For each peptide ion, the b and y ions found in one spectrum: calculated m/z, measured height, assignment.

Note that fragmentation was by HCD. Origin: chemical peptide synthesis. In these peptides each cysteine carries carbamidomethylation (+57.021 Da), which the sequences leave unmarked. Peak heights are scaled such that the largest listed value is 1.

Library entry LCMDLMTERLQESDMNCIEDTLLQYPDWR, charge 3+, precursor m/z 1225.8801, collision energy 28
1967.8330|0.04 "b16", 1853.7900|0.02 "b15",
1822.8429|0.02 "y14", 1722.7495|0.05 "b14",
1708.7999|0.04 "y13", 1701.7590|0.04 "y27(2+)",
1578.7253|0.03 "y25(2+)", 1548.7693|0.05 "y12",
1522.1833|0.03 "y24(2+)", 1520.6906|0.08 "b12",
1456.6631|0.02 "y23(2+)", 1435.6852|0.23 "y11",
1406.1393|0.03 "y22(2+)", 1391.6479|0.12 "b11",
1341.6179|0.03 "y21(2+)", 1306.6426|0.13 "y10",
1263.5894|0.05 "b10", 1263.5674|0.05 "y20(2+)",
1191.6157|0.14 "y9", 1150.5054|0.07 "b9",
1090.5680|0.19 "y8", 1064.4354|0.08 "b17(2+)",
984.4201|0.02 "b16(2+)", 977.4839|0.48 "y7",
864.3999|0.37 "y6", 861.8784|0.04 "b14(2+)",
736.3413|0.53 "y5", 718.3463|0.02 "y11(2+)",
633.2735|0.07 "b5", 573.2780|0.64 "y4",
520.1894|0.11 "b4", 476.2252|0.05 "y3",
405.1625|0.02 "b3", 361.1983|1.00 "y2",
274.1220|0.27 "b2", 175.1190|0.11 "y1"

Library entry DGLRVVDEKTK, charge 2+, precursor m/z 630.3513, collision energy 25
1113.5898|0.08 "b10", 1012.5422|0.19 "b9",
884.4472|0.12 "b8", 755.4046|0.37 "b7",
640.3777|0.04 "b6", 572.8379|1.00 "y10(2+)",
557.2986|0.24 "b10(2+)", 505.2980|0.34 "y4",
376.2554|0.06 "y3", 248.1605|0.22 "y2",
147.1128|0.21 "y1"

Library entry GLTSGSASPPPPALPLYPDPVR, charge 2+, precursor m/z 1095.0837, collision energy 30
1686.9214|0.05 "y16", 1615.8843|0.14 "y15",
1528.8522|0.64 "y14", 1431.7994|0.24 "y13",
1334.7467|0.17 "y12", 1237.6940|0.07 "y11",
1233.6473|0.02 "b14", 1140.6411|0.01 "y10",
1069.6040|0.04 "y9", 956.5200|0.22 "y8",
855.4207|0.02 "b10", 808.4457|0.02 "y15(2+)",
764.9297|1.00 "y14(2+)", 758.3679|0.04 "b9",
746.3832|0.03 "y6", 716.4034|0.25 "y13(2+)",
667.8770|0.31 "y12(2+)", 661.3151|0.06 "b8",
619.3506|0.02 "y11(2+)", 583.3198|0.09 "y5",
574.2831|0.04 "b7", 503.2460|0.02 "b6",
416.2140|0.01 "b5", 371.2401|0.26 "y3",
359.1925|0.01 "b4", 272.1605|0.03 "b3",
175.1190|0.03 "y1"

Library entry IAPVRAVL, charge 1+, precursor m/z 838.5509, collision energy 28
725.4669|1.00 "y7", 707.4563|0.49 "b7",
654.4297|0.19 "y6", 537.3508|0.60 "b5"

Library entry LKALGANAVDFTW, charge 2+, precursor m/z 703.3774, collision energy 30
1201.6576|0.18 "b12", 1100.6099|0.18 "b11",
953.5414|0.25 "b10", 838.5145|0.16 "b9",
739.4461|0.10 "b8", 738.3457|0.01 "y6",
668.4090|0.06 "b7", 667.3086|0.01 "y5",
601.3324|0.05 "b12(2+)", 568.2402|0.01 "y4",
554.3661|0.08 "b6", 550.8086|0.01 "b11(2+)",
483.3289|0.03 "b5", 477.2744|0.09 "b10(2+)",
453.2133|0.03 "y3", 426.3075|0.06 "b4",
419.7609|0.01 "b9(2+)", 370.2267|0.04 "b8(2+)",
334.7081|0.01 "b7(2+)", 313.2234|0.09 "b3",
306.1448|0.99 "y2", 242.1863|0.14 "b2",
205.0972|1.00 "y1"

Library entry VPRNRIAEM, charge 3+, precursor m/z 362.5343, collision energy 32
807.4948|0.05 "b7", 493.7636|1.00 "y8(2+)",
468.7723|0.90 "b8(2+)", 445.2373|0.04 "y7(2+)",
404.2510|0.52 "b7(2+)", 368.7325|0.21 "b6(2+)",
312.1904|0.66 "b5(2+)", 197.1284|0.25 "b2",
150.0583|0.63 "y1"

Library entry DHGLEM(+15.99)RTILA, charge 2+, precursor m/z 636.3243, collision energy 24
1069.5095|0.06 "b9", 1019.5554|0.49 "y9",
962.5339|0.06 "y8", 849.4499|0.14 "y7",
720.4073|0.09 "y6", 699.2767|0.02 "b6",
591.8004|1.00 "b10(2+)", 578.8108|0.31 "y10(2+)",
573.3719|0.02 "y5", 552.2413|0.08 "b5",
535.2584|0.98 "b9(2+)", 478.7164|0.16 "b8(2+)",
428.1925|0.01 "b7(2+)", 423.1987|0.12 "b4",
316.2231|0.01 "y3", 310.1146|0.14 "b3",
253.0931|0.74 "b2", 203.1390|0.10 "y2"

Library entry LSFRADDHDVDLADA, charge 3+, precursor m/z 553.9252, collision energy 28
942.4428|0.01 "b8", 805.3839|0.02 "b7",
785.8602|0.44 "b14(2+)", 728.3468|0.32 "b13(2+)",
692.8282|0.53 "b12(2+)", 690.3569|0.03 "b6",
636.2862|1.00 "b11(2+)", 578.7727|0.10 "b10(2+)",
529.2385|0.15 "b9(2+)", 205.0819|0.30 "y2",
201.1234|0.02 "b2"

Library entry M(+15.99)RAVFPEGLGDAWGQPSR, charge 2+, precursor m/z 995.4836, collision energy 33
1686.8235|0.14 "y16", 1615.7864|0.05 "y15",
1516.7179|0.20 "y14", 1369.6495|0.56 "y13",
1189.5670|0.14 "b11", 1143.5542|0.32 "y11",
973.4486|0.10 "y9", 921.9659|0.21 "y17(2+)",
847.4131|0.07 "b7", 801.4002|1.00 "y7",
730.3631|0.07 "y6", 685.3284|0.06 "y13(2+)",
621.3177|0.06 "b5", 544.2838|0.09 "y5",
359.2037|0.17 "y3", 304.1438|0.05 "b2",
175.1190|0.23 "y1"

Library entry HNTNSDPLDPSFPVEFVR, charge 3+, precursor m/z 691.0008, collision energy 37
1192.5997|0.05 "y10", 1077.5728|0.54 "y9",
994.4225|0.17 "b9", 980.5200|0.22 "y8",
893.4880|0.20 "y7", 879.3955|0.08 "b8",
766.3115|0.04 "b7", 746.4196|1.00 "y6",
669.2587|0.75 "b6", 649.3668|0.14 "y5",
554.2318|0.07 "b5", 550.2984|0.15 "y4",
539.2900|0.02 "y9(2+)", 467.1997|0.07 "b4",
447.2476|0.02 "y7(2+)", 421.2558|0.12 "y3",
383.6594|0.10 "b7(2+)", 373.7134|0.14 "y6(2+)",
353.1568|0.06 "b3", 335.1330|0.02 "b6(2+)",
274.1874|0.03 "y2", 252.1091|0.33 "b2",
234.1035|0.02 "b4(2+)", 175.1190|0.17 "y1"

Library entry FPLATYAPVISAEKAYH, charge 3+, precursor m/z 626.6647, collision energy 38
1185.6262|0.05 "y11", 1114.5891|0.21 "y10",
1017.5364|0.05 "y9", 960.5189|0.09 "b9",
918.4680|0.25 "y8", 861.4505|0.02 "b8",
805.3839|0.45 "y7", 764.3978|0.36 "b7",
718.3519|0.18 "y6", 693.3607|0.15 "b6",
647.3148|0.12 "y5", 593.3168|0.05 "y11(2+)",
557.7982|0.19 "y10(2+)", 530.2973|0.09 "b5",
518.2722|0.23 "y4", 509.2718|0.02 "y9(2+)",
459.7376|0.06 "y8(2+)", 429.2496|0.13 "b4",
403.1956|0.11 "y7(2+)", 390.1772|0.27 "y3",
359.6796|0.05 "y6(2+)", 358.2125|0.11 "b3",
324.1610|0.01 "y5(2+)", 319.1401|0.31 "y2",
259.6397|0.01 "y4(2+)", 245.1284|0.29 "b2",
156.0768|1.00 "y1"

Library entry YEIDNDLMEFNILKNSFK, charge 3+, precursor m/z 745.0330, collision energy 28
1483.7977|0.01 "y12", 1370.7137|0.06 "y11",
1239.6732|0.06 "y10", 1110.6306|0.06 "y9",
1043.9932|0.01 "b17(2+)", 1035.5143|0.20 "y17(2+)",
994.4186|0.01 "b8", 970.9930|1.00 "y16(2+)",
963.5622|0.05 "y8", 914.4509|0.52 "y15(2+)",
863.3781|0.01 "b7", 856.9374|0.20 "y14(2+)",
849.5193|0.03 "y7", 799.9160|0.08 "y13(2+)",
750.2941|0.02 "b6", 742.4025|0.09 "y12(2+)",
736.4352|0.07 "y6", 685.8605|0.08 "y11(2+)",
635.2672|0.01 "b5", 623.3511|0.06 "y5",
620.3402|0.04 "y10(2+)", 555.8190|0.03 "y9(2+)",
521.2242|0.02 "b4", 495.2562|0.05 "y4",
482.2847|0.01 "y8(2+)", 425.2633|0.01 "y7(2+)",
406.1973|0.04 "b3", 381.2133|0.03 "y3",
294.1812|0.02 "y2", 293.1132|0.70 "b2",
147.1128|0.04 "y1"

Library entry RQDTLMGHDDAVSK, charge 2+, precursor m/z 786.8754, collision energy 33
1426.6379|0.01 "b13", 1339.6060|0.07 "b12",
1240.5375|0.06 "b11", 1173.5569|0.05 "y11",
1169.5004|0.16 "b10", 1072.5092|0.01 "y10",
1054.4735|0.11 "b9", 959.4251|0.02 "y9",
939.4465|0.06 "b8", 828.3846|0.06 "y8",
802.3876|0.09 "b7", 771.3632|0.02 "y7",
745.3661|0.14 "b6", 713.8226|0.13 "b13(2+)",
670.3066|0.22 "b12(2+)", 634.3043|0.06 "y6",
620.7724|1.00 "b11(2+)", 614.3256|0.05 "b5",
585.2538|0.86 "b10(2+)", 536.7582|0.01 "y10(2+)",
527.7404|0.11 "b9(2+)", 519.2773|0.07 "y5",
501.2416|0.02 "b4", 470.2269|0.07 "b8(2+)",
404.2504|0.12 "y4", 400.1939|0.16 "b3",
333.2133|0.07 "y3", 285.1670|0.02 "b2",
234.1448|0.22 "y2", 147.1128|0.07 "y1"

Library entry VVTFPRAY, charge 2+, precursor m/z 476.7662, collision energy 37
853.4567|0.11 "y7", 754.3882|1.00 "y6",
653.3406|0.20 "y5", 506.2722|0.45 "y4",
409.2194|0.02 "y3", 327.1739|0.01 "y5(2+)",
300.1918|0.03 "b3", 253.6397|0.01 "y4(2+)",
253.1183|0.01 "y2", 199.1441|0.18 "b2",
182.0812|0.03 "y1"